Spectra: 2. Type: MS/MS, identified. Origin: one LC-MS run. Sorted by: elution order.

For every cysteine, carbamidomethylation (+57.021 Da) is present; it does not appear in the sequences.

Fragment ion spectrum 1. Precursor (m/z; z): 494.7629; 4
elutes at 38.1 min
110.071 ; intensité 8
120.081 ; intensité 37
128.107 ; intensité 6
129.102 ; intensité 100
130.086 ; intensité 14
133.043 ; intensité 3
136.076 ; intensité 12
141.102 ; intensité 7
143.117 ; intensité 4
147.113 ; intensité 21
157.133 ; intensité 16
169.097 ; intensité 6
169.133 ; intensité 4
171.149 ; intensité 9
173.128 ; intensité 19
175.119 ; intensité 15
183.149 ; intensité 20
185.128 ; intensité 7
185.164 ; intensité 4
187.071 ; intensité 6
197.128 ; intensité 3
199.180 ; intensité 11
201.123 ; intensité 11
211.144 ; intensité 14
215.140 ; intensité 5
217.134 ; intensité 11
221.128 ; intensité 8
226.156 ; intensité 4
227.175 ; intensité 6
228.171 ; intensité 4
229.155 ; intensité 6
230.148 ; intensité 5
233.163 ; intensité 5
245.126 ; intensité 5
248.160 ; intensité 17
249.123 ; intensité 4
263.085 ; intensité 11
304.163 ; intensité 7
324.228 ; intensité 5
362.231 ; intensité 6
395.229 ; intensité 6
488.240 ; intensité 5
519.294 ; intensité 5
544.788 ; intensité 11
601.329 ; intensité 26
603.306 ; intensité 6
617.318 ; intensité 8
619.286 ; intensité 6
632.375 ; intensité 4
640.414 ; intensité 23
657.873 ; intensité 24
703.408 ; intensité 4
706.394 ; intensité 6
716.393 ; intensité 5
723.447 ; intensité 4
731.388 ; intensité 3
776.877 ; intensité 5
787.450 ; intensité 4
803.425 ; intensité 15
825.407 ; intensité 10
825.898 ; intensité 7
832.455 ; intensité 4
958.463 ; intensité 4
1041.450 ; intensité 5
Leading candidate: VVKPFGDSRMYSITFTK
Estimated confidence: probable, 90%
Modifications: none
Elemental formula: C91H142N22O25S
Mass error: -0.6 ppm
Fragment matches: 120.08 = Imm-F, 129.10 = y1-H2O, 130.09 = y1-NH3, 136.08 = Imm-Y, 147.11 = y1, 171.15 = a2, 230.15 = y2-H2O, 248.16 = y2, 395.23 = y3, 617.32 = y10(2+), 776.88 = y13(2+), 825.41 = y14(2+)

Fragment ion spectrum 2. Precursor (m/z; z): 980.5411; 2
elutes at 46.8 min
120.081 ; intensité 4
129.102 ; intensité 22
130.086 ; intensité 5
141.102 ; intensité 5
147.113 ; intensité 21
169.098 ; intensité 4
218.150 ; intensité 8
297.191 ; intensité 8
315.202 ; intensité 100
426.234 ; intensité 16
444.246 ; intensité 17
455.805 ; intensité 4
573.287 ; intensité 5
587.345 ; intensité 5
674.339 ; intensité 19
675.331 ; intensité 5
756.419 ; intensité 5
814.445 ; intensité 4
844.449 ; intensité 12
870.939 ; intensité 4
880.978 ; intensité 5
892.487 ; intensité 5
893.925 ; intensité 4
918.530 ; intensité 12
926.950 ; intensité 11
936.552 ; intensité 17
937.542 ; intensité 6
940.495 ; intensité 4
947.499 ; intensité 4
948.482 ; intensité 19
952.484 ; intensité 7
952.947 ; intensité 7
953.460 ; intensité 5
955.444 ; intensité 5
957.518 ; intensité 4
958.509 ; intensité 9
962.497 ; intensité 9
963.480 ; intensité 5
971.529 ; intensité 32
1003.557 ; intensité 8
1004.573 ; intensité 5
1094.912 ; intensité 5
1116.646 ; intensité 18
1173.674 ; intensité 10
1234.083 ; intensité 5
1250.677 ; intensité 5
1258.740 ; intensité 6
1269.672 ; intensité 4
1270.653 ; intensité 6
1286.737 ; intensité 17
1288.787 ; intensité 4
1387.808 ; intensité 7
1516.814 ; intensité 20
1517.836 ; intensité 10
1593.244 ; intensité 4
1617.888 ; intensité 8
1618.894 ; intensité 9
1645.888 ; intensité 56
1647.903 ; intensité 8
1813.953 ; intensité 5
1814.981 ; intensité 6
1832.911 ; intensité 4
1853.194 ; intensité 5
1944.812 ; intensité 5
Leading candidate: LSQLIREYLGLTEEPAK
Estimated confidence: confident, 99%
Modifications: none
Elemental formula: C88H146N22O28
Mass error: -0.0 ppm
Fragment matches: 129.10 = y1-H2O, 130.09 = y1-NH3, 141.10 = internal PA-CO, 147.11 = y1, 169.10 = internal PA, 218.15 = y2, 297.19 = y3-H2O, 315.20 = y3, 426.23 = y4-H2O, 444.25 = y4, 573.29 = y5, 587.35 = b10(2+), 674.34 = y6, 814.45 = b14-H2O(2+), 844.45 = y8, 940.50 = y9-NH3, 957.52 = y9, 971.53 = p-H2O(2+), 1003.56 = b8, 1116.65 = b9, 1173.67 = b10, 1286.74 = b11, 1387.81 = b12, 1516.81 = b13, 1617.89 = a14, 1618.89 = a14+i, 1645.89 = b14, 1813.95 = b16

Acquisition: Fragmentation was carried out by HCD. The peptides are synthetic standards.